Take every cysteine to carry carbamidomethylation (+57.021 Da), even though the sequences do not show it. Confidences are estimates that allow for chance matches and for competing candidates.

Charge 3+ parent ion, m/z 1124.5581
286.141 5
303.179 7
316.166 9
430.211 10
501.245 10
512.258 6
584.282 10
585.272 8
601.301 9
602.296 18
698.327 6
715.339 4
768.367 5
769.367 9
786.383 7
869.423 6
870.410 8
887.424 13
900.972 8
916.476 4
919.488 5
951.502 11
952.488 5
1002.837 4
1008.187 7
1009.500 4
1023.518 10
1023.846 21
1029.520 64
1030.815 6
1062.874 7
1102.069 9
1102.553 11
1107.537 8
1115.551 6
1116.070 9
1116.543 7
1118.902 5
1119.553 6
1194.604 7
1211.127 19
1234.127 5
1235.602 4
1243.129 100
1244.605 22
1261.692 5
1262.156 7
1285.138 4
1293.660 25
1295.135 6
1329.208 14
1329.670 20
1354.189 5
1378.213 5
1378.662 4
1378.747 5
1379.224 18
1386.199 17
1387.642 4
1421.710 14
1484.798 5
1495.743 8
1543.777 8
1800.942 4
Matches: {"EGVPFANATPNASVDTPALQEM[Oxidation]AKQESVAVAGR": "90%"}
Formula: C143H231N41O51S | Precursor error: +1.8 ppm | Cleavages seen: 11 of 32 | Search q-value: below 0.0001 | Stretches of unproven order: E1-V3, P4-F5, N11-A12, S13-D15, P17-V30, A31-R33
Annotated peaks: 286.141 (b3) | 303.179 (y3) | 316.166 (internal PFA) | 430.211 (internal PFAN) | 501.245 (internal PFANA) | 512.258 (b5-H2O) | 601.301 (b6) | 602.296 (internal PFANAT) | 698.327 (b7-NH3) | 715.339 (b7) | 768.367 (b8-H2O) | 769.367 (b8-NH3) | 786.383 (b8) | 869.423 (b9-H2O) | 870.410 (b9-NH3) | 887.424 (b9) | 900.972 (y17^2) | 951.502 (y18^2) | 1029.520 (y30^3) | 1102.069 (y21^2) | 1118.902 (precursor-NH3^3) | 1194.604 (y23^2) | 1211.127 (y24-CH4SO^2) | 1234.127 (y24-H2O^2) | 1243.129 (y24^2) | 1285.138 (y25-NH3^2) | 1293.660 (y25^2) | 1354.189 (y27-CH4SO^2) | 1386.199 (y27^2) | 1421.710 (y28^2) | 1543.777 (y30^2) | 1800.942 (y17)

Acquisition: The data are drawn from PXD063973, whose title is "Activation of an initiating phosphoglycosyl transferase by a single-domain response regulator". The sample was prepared from Myxococcus xanthus DK 1622. Recorded for this sample: strain: DK1622 background; material: cells. The protein sample was treated with trypsin for digestion. Instrument = Orbitrap Exploris 480; fragmentation = HCD.